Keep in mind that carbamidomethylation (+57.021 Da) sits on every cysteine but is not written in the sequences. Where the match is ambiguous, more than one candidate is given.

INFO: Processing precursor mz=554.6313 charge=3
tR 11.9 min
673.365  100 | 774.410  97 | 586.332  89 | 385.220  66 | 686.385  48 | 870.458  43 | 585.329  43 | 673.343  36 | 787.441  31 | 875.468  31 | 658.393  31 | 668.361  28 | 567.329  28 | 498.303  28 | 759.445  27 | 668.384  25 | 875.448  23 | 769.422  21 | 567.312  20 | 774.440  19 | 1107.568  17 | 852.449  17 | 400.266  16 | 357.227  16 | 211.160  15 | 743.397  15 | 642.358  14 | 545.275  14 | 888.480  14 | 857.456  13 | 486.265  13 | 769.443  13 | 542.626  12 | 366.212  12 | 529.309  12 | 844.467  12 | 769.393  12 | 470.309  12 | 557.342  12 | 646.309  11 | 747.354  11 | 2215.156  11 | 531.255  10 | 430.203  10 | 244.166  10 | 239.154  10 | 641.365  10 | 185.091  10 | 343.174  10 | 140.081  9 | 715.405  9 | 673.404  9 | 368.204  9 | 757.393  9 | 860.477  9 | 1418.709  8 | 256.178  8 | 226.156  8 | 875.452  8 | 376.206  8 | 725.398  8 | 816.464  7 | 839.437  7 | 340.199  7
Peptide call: RVELSTTTTSGERPK
Confidence in the match: 99%
Elemental formula: C68H120N22O26
Monoisotopic mass: 1660.8744 Da
Precursor error: -1.4 ppm
Intensity explained: 62%
Order taken from the database: R1-V2, P14-K15
What each peak is:
673.365 y6
774.410 y7
586.332 y5
385.220 b3
686.385 b6
870.458 b8-18
585.329 b5
787.441 b7
658.393 a6
567.329 b5-18
498.303 b4
769.422 b7-18
400.266 y3
357.227 a3
888.480 b8
857.456 y8-18
486.265 b9-18(2+)
529.309 y4
470.309 a4
557.342 a5
430.203 SGER internal
244.166 y2
239.154 b2-17
343.174 GER internal
757.393 y7-17
1418.709 b13
256.178 b2
226.156 y2-18
875.452 y8

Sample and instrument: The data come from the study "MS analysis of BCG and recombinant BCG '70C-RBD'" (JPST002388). Sample conditions: organism: Mycobacterium bovis BCG; medium: Sauton medium; extract: SDS-PAGE gel band, in-gel trypsin digest. Digestion was done with trypsin. Instrument of acquisition: TripleTOF 5600.